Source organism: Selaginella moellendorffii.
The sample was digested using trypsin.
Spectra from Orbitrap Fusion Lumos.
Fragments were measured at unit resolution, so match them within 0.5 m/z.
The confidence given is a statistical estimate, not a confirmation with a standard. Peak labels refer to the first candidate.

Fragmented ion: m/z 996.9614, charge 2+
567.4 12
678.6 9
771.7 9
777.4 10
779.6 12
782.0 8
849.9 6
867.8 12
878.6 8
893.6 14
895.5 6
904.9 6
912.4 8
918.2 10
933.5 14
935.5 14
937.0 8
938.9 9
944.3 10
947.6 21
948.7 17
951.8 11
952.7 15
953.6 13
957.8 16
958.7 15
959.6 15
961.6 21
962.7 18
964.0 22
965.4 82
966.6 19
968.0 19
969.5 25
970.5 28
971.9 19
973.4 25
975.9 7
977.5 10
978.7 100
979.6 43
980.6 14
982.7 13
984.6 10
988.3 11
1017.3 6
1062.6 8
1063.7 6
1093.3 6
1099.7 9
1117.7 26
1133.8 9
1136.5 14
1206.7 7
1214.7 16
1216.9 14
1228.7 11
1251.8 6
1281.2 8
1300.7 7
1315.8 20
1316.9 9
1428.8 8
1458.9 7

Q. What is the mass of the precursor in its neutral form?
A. The expression (m/z − 1.00728) × 2 evaluates to 1991.908 Da.

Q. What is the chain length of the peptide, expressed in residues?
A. It has 19 residues.

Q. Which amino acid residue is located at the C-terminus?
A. Arginine [R].

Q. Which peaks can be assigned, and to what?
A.
  567.4 y5
  779.6 y7 +PD
  893.6 y8 +N
  1117.7 y10 +SH
  1216.9 y11 +V
  1315.8 y12 +V
  1428.8 y13 +I
  918.2 y17²⁺
  961.6 y18²⁺ +S
  678.6 b7
  777.4 b8 +V
  1214.7 b12
  988.3 parent-H2O²⁺
  1316.9 y12 iso1

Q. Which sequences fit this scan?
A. ASGDYAIVVSHNPDM[Oxidation]GTSR
How sure: 99%

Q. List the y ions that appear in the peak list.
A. y5, y7, y8, y10, y11, y12, y13, y17 and y18.

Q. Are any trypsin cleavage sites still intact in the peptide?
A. No missed cleavages.